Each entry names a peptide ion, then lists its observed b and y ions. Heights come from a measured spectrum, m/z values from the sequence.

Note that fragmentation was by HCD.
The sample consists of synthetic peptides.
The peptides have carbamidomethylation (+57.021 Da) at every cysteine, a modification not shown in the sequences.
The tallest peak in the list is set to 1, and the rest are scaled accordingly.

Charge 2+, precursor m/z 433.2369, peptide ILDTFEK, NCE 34
• 147.113 : 0.33 "y1"
• 227.175 : 0.14 "b2"
• 276.155 : 0.54 "y2"
• 342.202 : 0.01 "b3"
• 423.224 : 0.45 "y3"
• 524.271 : 0.61 "y4"
• 639.298 : 1.00 "y5"
• 719.361 : 0.01 "b6"
• 752.383 : 0.87 "y6"

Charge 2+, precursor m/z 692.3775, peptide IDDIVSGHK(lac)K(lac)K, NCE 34
• 147.113 : 0.05 "y1"
• 229.118 : 0.19 "b2"
• 344.145 : 1.00 "b3"
• 347.229 : 0.10 "y2"
• 414.732 : 0.06 "y6++"
• 457.229 : 0.12 "b4"
• 464.267 : 0.08 "y7++"
• 520.809 : 0.06 "y8++"
• 547.345 : 0.19 "y3"
• 556.298 : 0.02 "b5"
• 578.322 : 0.10 "y9++"
• 635.836 : 0.07 "y10++"
• 684.404 : 0.13 "y4"
• 700.351 : 0.02 "b7"
• 741.425 : 0.21 "y5"
• 828.457 : 0.71 "y6"
• 837.410 : 0.02 "b8"
• 927.526 : 0.61 "y7"
• 1037.526 : 0.02 "b9"
• 1040.610 : 0.09 "y8"
• 1155.637 : 0.12 "y9"
• 1237.642 : 0.02 "b10"
• 1270.664 : 0.13 "y10"

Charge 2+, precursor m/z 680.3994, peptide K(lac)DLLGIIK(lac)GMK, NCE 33
• 147.113 : 0.59 "y1"
• 316.150 : 1.00 "b2"
• 335.175 : 0.33 "y3"
• 429.234 : 1.00 "b3"
• 535.291 : 0.39 "y4"
• 648.375 : 0.22 "y5"
• 818.480 : 0.88 "y7"
• 931.565 : 0.55 "y8"
• 1044.649 : 0.37 "y9"

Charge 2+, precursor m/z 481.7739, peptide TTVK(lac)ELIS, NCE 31
• 106.050 : 1.00 "y1"
• 203.103 : 0.21 "b2"
• 219.134 : 0.22 "y2"
• 251.647 : 0.01 "b4++"
• 302.171 : 0.17 "b3"
• 316.169 : 0.12 "b5++"
• 372.711 : 0.04 "b6++"
• 461.261 : 0.03 "y4"
• 502.287 : 0.32 "b4"
• 631.330 : 0.58 "b5"
• 661.377 : 0.02 "y5"
• 744.414 : 0.22 "b6"
• 760.445 : 0.01 "y6"
• 857.498 : 0.41 "b7"

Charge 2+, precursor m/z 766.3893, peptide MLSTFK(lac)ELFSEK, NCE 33
• 147.113 : 0.29 "y1"
• 245.132 : 0.65 "b2"
• 276.155 : 0.06 "y2"
• 332.164 : 0.22 "b3"
• 363.187 : 0.58 "y3"
• 510.256 : 0.53 "y4"
• 550.287 : 0.13 "y8++"
• 623.340 : 0.48 "y5"
• 752.383 : 0.53 "y6"
• 909.439 : 0.04 "b7"
• 952.499 : 0.63 "y7"
• 1099.567 : 0.52 "y8"
• 1200.615 : 0.29 "y9"
• 1287.647 : 1.00 "y10"
• 1400.731 : 0.06 "y11"

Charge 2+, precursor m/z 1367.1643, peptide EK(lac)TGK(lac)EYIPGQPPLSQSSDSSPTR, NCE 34
• 330.166 : 0.15 "b2"
• 373.219 : 0.05 "y3"
• 431.214 : 0.04 "b3"
• 460.251 : 0.07 "y4"
• 488.235 : 0.15 "b4"
• 547.283 : 0.25 "y5"
• 662.310 : 0.04 "y6"
• 679.831 : 0.04 "y13++"
• 688.351 : 0.10 "b5"
• 836.374 : 0.07 "y8"
• 980.457 : 0.06 "b7"
• 1051.465 : 0.07 "y10"
• 1093.541 : 0.07 "b8"
• 1261.602 : 0.08 "y12"
• 1358.655 : 0.89 "y13"
• 1543.735 : 0.07 "y15"
• 1640.787 : 1.00 "y16"
• 1753.871 : 0.07 "y17"
• 1916.935 : 0.06 "y18"

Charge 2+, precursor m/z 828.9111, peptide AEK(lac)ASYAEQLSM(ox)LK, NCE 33
• 147.113 : 0.12 "y1"
• 201.087 : 0.15 "b2"
• 260.197 : 0.10 "y2"
• 401.203 : 1.00 "b3"
• 407.232 : 0.17 "y3"
• 472.240 : 0.15 "b4"
• 494.264 : 0.39 "y4"
• 559.272 : 0.05 "b5"
• 593.295 : 0.03 "y10++"
• 607.348 : 0.18 "y5"
• 722.336 : 0.04 "b6"
• 735.407 : 0.17 "y6"
• 864.450 : 0.26 "y7"
• 935.487 : 0.44 "y8"
• 1050.474 : 0.03 "b9"
• 1098.550 : 0.28 "y9"
• 1185.582 : 0.72 "y10"
• 1256.619 : 0.48 "y11"
• 1456.735 : 0.07 "y12"